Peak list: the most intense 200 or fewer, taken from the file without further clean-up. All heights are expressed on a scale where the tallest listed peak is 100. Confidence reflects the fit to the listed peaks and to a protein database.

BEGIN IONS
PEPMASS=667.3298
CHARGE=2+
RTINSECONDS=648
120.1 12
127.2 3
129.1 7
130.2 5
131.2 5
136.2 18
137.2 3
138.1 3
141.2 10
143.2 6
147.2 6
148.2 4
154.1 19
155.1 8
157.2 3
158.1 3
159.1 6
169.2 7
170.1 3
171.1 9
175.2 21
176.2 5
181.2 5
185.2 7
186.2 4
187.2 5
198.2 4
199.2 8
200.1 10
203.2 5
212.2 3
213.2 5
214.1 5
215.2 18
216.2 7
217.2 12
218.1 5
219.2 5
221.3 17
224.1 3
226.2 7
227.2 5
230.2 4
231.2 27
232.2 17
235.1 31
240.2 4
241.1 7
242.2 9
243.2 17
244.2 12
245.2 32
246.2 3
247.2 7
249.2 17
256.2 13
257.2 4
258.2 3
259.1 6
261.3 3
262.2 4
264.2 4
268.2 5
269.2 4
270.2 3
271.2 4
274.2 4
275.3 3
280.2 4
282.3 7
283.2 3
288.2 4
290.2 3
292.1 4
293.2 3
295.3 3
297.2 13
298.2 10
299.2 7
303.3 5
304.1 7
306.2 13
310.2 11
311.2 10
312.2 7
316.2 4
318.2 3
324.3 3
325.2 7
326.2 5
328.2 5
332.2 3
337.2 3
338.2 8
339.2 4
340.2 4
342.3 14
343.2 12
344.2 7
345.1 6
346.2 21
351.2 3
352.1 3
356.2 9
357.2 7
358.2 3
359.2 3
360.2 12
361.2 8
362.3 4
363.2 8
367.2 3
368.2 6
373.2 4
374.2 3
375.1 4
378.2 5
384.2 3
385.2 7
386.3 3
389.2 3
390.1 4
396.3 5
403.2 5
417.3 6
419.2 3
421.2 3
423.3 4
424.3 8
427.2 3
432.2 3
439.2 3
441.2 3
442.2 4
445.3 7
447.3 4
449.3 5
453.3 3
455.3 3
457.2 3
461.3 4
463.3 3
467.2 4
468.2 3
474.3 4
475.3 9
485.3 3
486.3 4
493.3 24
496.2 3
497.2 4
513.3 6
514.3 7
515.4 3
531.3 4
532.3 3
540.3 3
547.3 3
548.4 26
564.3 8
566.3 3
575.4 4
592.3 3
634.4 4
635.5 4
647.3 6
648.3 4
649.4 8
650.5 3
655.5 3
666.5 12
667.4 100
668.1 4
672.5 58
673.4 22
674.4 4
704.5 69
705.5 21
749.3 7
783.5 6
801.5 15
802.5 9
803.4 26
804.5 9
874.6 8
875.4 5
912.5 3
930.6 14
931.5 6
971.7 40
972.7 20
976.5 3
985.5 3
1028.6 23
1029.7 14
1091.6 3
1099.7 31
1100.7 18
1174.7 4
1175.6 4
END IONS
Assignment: SM(ox)AGPAVGVSAQSR - near certain
Monoisotopic mass: 1332.6456 Da | Mass error: -0.4 ppm | Explained intensity: 28% | Bond coverage: 11 of 13 | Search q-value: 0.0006 | Protein match: Polyadenylate-binding protein (LOC412602, A0A7M7LMV6) | Location: 497-510 | Organism: Apis mellifera | Order not shown by the fragments: S1-M2, A11-Q12
Fragment matches: 704.5: y7, 971.7: y10, 245.2: y2-NH3, 235.1: b2, 1099.7: y12, 803.4: y8, 548.4: y5, 1028.6: y11, 175.2: y1, 705.5: y7 isotope, 972.7: y10 isotope, 1100.7: y12 isotope, 1029.7: y11 isotope, 306.2: b3, 217.2: b2-H2O, 804.5: y8 isotope, 874.6: y9, 363.2: b4, 513.3: b6-H2O, 647.3: y6, 875.4: y9 isotope, 262.2: y2, 373.2: y3-NH3, 461.3: y4, 531.3: b6, 288.2: b3-H2O, 158.1: y1-NH3, 157.2: y1-H2O, 432.2: a5

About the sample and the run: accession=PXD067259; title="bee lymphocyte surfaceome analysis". Organism: Apis mellifera. Recorded for this sample: material: hemocytes; extract: cell-surface tryptic shaving peptides. Digest: trypsin. Fragmentation was carried out by HCD, with Orbitrap Exploris 240 as the instrument. Expect fragment mass errors of up to 0.5 m/z.